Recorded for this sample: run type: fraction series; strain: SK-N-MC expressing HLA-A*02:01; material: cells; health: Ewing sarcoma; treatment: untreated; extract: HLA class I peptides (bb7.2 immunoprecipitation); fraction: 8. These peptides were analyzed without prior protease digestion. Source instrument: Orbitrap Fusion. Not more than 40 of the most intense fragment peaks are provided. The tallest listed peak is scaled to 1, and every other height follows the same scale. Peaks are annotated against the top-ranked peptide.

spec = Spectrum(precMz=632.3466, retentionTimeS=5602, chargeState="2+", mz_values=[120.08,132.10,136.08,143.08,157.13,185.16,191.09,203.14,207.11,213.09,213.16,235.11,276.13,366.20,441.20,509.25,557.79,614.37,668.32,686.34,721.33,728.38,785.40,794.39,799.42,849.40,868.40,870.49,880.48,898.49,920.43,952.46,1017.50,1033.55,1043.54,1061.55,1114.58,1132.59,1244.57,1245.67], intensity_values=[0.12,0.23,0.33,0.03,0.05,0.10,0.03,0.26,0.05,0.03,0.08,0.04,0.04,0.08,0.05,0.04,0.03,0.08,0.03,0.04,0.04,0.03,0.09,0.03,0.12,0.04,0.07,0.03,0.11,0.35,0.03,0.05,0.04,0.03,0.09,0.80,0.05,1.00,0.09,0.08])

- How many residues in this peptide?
  It contains 12 residues.

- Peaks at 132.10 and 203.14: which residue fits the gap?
  Gap 71.04: alanine (A), residue mass 71.04.

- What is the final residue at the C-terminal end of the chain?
  The residue is leucine or isoleucine (L/I).

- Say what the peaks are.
  y1 = 132.10, imm Y = 136.08, a2 = 185.16, y2 = 203.14, internal-YA-CO = 207.11, b2 = 213.16, internal-YA = 235.11, y3 = 366.20, b7 = 728.38, b8 = 785.40, y7 = 794.39, a9 = 870.49, b9-H2O = 880.48, b9 = 898.49, y9 = 952.46, a10 = 1033.55, b10-H2O = 1043.54, b10 = 1061.55, b11-H2O = 1114.58, b11 = 1132.59

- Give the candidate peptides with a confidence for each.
  VLVGTEEGLYAL
Certainty: almost certain, 99%
Could also be: nothing close

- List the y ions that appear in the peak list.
  y1, y2, y3, y7 and y9.

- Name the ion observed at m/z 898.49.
  Ion: b9. m/z: 898.49. Corresponds to the first 9 residues (VLVGTEEGL), charge 1+.